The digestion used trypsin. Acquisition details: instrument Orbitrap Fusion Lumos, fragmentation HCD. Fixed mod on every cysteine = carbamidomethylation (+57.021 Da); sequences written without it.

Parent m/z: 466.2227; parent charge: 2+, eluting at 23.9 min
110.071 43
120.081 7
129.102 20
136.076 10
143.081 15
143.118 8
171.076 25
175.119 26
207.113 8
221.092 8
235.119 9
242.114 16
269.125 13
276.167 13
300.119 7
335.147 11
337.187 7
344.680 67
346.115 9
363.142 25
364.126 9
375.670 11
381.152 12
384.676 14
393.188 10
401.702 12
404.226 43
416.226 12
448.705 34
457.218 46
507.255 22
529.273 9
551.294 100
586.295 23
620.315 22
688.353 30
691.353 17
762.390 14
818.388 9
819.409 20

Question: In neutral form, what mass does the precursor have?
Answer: Subtract 1.00728 from the m/z and multiply the result by 2: 930.431 Da.

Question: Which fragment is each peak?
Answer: 551.294 y4, 344.680 y5(2+), 457.218 prec-H2O(2+), 110.071 immonium H, 404.226 y3, 688.353 y5, 175.119 y1, 363.142 b3-H2O, 276.167 y2, 401.702 y6(2+), 381.152 b3, 393.188 y6-NH3(2+), 364.126 b3-NH3, 120.081 immonium F

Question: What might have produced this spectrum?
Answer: {"ENHFQTR": "99%"}